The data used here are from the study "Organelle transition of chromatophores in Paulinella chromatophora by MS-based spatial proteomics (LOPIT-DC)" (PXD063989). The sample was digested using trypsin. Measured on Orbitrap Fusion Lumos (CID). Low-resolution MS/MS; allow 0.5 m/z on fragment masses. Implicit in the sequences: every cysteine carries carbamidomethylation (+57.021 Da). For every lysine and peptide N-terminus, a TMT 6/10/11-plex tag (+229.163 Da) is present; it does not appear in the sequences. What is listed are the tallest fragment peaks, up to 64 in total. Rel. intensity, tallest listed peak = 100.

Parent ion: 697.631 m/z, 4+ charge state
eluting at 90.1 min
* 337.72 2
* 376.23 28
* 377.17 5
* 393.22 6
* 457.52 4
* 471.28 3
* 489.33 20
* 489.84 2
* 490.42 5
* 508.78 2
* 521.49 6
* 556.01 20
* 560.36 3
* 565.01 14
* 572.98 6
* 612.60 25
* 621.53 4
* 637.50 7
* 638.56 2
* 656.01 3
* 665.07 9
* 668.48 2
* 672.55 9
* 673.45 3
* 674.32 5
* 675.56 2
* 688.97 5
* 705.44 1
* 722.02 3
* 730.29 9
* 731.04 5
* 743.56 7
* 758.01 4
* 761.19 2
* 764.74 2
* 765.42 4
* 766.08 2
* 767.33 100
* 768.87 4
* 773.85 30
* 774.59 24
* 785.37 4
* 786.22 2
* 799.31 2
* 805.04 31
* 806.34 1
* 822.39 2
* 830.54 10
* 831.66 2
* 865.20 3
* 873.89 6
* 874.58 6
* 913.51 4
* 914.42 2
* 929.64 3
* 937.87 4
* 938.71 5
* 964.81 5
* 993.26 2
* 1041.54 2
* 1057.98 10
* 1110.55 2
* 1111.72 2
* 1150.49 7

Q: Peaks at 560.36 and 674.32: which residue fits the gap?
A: Measured gap 113.96 versus residue mass 114.04: a match to asparagine (N).

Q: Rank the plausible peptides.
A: QISNLQQSISDAEQRGENALK
Estimated confidence: 0.99

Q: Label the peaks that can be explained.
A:
376.23 y1
377.17 y1 M+1
489.33 y2
560.36 y3
565.01 b8++
572.98 y8++
665.07 b10++
672.55 b4
673.45 b4 M+1
674.32 y4
730.29 y11++
758.01 b12++
773.85 y12++
805.04 y20-H2O+++ or b20+++
830.54 y13++
873.89 y14++
913.51 b6
914.42 b6 M+1
937.87 y15++
1057.98 b17++
1110.55 b8-H2O
1111.72 b8-H2O M+1

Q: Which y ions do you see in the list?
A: y1, y2, y3, y4, y8, y11, y12, y13, y14 and y15.

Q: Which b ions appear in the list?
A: b4, b6, b8, b10, b12 and b17.

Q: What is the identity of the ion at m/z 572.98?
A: m/z 572.98 = y8++; the last 8 residues (QRGENALK), charge 2+.

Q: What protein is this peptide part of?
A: Keratin, type II cytoskeletal 1 (KRT1, P04264, Homo sapiens), residues 418 to 438.